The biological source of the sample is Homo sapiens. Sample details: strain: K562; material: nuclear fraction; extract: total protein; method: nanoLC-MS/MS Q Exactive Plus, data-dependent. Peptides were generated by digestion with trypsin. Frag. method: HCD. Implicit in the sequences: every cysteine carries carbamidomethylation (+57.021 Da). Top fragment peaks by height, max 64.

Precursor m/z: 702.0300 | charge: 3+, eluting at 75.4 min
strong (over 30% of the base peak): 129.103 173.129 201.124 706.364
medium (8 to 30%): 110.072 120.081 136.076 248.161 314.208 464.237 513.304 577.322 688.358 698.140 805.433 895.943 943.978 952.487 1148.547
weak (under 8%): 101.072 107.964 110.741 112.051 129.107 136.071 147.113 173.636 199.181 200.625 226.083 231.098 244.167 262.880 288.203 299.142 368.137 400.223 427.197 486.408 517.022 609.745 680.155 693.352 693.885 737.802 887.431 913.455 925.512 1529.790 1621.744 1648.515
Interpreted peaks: 147.113 is y1, 248.161 is y2, 464.237 is y4, 577.322 is y5, 706.364 is y6, 805.433 is y7, 1148.547 is y10, 895.943 is y16++, 952.487 is y17++, 201.124 is b2, 314.208 is b3, 129.103 is y1-H2O, 688.358 is y6-H2O, 887.431 is y16-NH3++, 943.978 is y17-NH3++, 173.129 is a2, 231.098 is internal TE
Best candidate: SLIGLKNTENNDVEISETK
ID confidence: very strong
Other contenders: none found
Mods: none; Elemental formula: C88H150N24O35; Share of listed intensity explained: 64%; Order taken from the database: S1-L2, G4-E9, N10-D12, S16-E17